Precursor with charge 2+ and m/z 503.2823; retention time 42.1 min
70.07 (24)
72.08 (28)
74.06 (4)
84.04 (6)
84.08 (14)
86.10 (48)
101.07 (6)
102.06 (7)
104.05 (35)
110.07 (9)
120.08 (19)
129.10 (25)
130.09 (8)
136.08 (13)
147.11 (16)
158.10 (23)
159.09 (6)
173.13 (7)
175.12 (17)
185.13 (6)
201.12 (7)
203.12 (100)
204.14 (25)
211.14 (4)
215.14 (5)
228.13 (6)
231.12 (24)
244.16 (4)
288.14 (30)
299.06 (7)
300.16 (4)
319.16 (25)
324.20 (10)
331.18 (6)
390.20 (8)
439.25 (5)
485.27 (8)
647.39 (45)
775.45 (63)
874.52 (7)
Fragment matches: imm. P at 70.07; imm. V at 72.08; imm. L/I at 86.10; imm. M at 104.05; imm. Y at 136.08; y1+ at 175.12; a2+ at 203.12; internal PI at 211.14; internal VGA at 228.13; b2+ at 231.12; b3+ at 288.14; y5++ at 324.20; y5+ at 647.39; y7+ at 775.45; y8+ at 874.52
Proposed sequence: MVGAPIVYR
Match confidence: confident
PTMs: none; Chemical formula: C46H76N12O11S; Precursor mass error: +2.3 ppm; Bonds covered: 5 of 8; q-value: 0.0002; Measured neutral mass: 1004.550 Da; Peptide ends: one end was not made by the enzyme

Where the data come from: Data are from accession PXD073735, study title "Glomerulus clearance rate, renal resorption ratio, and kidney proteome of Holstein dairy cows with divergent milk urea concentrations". The sample under study is from Bos taurus. Sample conditions: strain: German Holstein; material: kidney cortex and medulla; medium: total mixed ration, 15% crude protein. Enzyme: trypsin. The spectra were recorded on Q Exactive HF.